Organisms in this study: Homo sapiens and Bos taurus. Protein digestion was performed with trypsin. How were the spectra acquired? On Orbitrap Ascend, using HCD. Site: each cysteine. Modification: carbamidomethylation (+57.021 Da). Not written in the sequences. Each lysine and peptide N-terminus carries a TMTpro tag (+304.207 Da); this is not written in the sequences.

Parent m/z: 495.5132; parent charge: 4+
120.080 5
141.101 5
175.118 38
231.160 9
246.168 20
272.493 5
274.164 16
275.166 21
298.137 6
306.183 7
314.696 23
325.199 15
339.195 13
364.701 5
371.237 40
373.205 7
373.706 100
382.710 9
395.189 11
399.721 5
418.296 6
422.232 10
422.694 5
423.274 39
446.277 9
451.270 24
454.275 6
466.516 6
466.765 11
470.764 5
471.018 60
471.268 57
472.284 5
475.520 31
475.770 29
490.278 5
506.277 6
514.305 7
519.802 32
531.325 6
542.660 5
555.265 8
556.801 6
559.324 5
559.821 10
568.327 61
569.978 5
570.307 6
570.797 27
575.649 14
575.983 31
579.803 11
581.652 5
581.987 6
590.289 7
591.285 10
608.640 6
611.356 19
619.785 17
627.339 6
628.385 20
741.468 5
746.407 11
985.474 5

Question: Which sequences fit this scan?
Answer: RSES(ph)PPAELPSLRR (near certain, 98%)

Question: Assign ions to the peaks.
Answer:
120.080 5 unassigned
141.101 5 unassigned
175.118 38 y1
231.160 9 b1 2+
246.168 20 unassigned
272.493 5 unassigned
274.164 16 unassigned
275.166 21 unassigned
298.137 6 PAE internal
306.183 7 y5-NH3 2+
314.696 23 y5 2+
325.199 15 unassigned
339.195 13 b3 2+
364.701 5 unassigned
371.237 40 y6 2+
373.205 7 unassigned
373.706 100 b4-H3PO4 2+
382.710 9 unassigned
395.189 11 PPAE internal
399.721 5 unassigned
418.296 6 unassigned
422.232 10 b5-H3PO4 2+
422.694 5 b4 2+
423.274 39 unassigned
446.277 9 unassigned
451.270 24 unassigned
454.275 6 PSLR internal
466.516 6 unassigned
466.765 11 unassigned
470.764 5 unassigned
471.018 60 precursor-H3PO4 4+
471.268 57 precursor-H3PO4 4+ isotope
472.284 5 unassigned
475.520 31 unassigned
475.770 29 unassigned
490.278 5 unassigned
506.277 6 b7-H3PO4 2+
514.305 7 y4-NH3
519.802 32 y9 2+
531.325 6 unassigned
542.660 5 unassigned
555.265 8 b7 2+
556.801 6 unassigned
559.324 5 y10-H2O 2+
559.821 10 unassigned
568.327 61 y10 2+
569.978 5 unassigned
570.307 6 unassigned
570.797 27 b8-H3PO4 2+
575.649 14 unassigned
575.983 31 unassigned
579.803 11 unassigned
581.652 5 unassigned
581.987 6 unassigned
590.289 7 unassigned
591.285 10 unassigned
608.640 6 unassigned
611.356 19 y5-NH3
619.785 17 b8 2+
627.339 6 b9-H3PO4 2+
628.385 20 y5
741.468 5 y6
746.407 11 b4-H3PO4
985.474 5 unassigned

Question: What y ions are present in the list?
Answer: y1, y5, y6, y9 and y10.

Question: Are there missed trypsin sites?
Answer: Missed sites: 2, after R1 and R13.

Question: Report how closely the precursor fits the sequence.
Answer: m/z (calc) = 495.5153; error = -4.3 ppm.

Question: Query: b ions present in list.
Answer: b1, b3, b4, b7 and b8.